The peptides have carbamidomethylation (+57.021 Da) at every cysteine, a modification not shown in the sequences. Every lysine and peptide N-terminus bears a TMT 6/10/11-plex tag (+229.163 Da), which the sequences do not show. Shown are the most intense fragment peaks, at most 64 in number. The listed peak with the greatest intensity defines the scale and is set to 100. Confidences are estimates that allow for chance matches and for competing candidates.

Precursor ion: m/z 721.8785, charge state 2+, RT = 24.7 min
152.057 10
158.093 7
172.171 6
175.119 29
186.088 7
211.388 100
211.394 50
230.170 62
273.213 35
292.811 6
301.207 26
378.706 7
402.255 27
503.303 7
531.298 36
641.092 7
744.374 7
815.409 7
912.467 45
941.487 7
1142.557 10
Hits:
  ATEPAGAGGAAGQR (confident, 99%)
Modified residues: only the fixed ones
Molecular formula: C56[13C]4H100N19[15N]O21
Calculated monoisotopic mass: 1441.7476 Da
Mass error: -3.6 ppm
Explained intensity: 63%
Cleavages seen: 7 of 13
Taxon: Mus musculus
Residues the ladder does not order: G6-G9, A10-Q13
Interpreted peaks:
152.057 10 none
158.093 7 y1-NH3
172.171 6 none
175.119 29 y1
186.088 7 GQ internal
211.388 100 none
211.394 50 none
230.170 62 tag ion
273.213 35 a1
292.811 6 none
301.207 26 b1
378.706 7 none
402.255 27 b2
503.303 7 a3
531.298 36 b3
641.092 7 none
744.374 7 y9
815.409 7 y10
912.467 45 y11
941.487 7 b9
1142.557 10 y13

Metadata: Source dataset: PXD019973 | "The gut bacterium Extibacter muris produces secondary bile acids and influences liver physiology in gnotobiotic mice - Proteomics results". The sample analysed here came from Mus musculus. Proteins were digested with trypsin. What were the spectra measured on? Q Exactive HF.